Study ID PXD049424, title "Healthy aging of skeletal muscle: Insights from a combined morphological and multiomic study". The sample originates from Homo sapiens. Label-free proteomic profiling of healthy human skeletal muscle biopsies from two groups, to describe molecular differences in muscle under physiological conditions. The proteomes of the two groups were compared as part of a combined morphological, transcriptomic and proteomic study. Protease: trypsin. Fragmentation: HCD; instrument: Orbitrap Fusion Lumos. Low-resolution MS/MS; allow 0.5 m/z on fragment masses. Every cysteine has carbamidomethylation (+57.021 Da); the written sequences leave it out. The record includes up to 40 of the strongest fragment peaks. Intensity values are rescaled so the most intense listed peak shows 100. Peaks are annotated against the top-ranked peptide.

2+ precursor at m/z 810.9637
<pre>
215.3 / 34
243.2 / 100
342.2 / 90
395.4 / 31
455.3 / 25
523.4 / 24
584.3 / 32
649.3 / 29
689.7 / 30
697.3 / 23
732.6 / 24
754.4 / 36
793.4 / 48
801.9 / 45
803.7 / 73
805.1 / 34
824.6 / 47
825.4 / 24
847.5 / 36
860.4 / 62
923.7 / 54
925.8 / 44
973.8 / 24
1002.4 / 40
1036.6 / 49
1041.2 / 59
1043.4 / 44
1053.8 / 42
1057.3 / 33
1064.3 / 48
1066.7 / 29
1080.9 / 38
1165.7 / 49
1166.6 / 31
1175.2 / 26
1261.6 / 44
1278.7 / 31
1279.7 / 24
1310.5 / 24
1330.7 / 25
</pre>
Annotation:
y7 824.6
y8 923.7
y9 1036.6
y10 1165.7
y11 1278.7
y12++ 689.7
b2 243.2
b3 342.2
b4 455.3
b5 584.3
b6 697.3
a2 215.3
a10 1066.7
prec-H2O++ 801.9
y7 isotope 825.4
y10 isotope 1166.6
y11 isotope 1279.7
Potential peptides:
1. EIVLELVAQVLEHK with an M+1 precursor [fair, 80%]
2. EIVLELVAQ(+0.98)VLEHK [speculative, 10%]
The 1 Da shift has two readings: isotope or deamidation.
Protein: Calsequestrin-2 (CASQ2, O14958); Taxon: Homo sapiens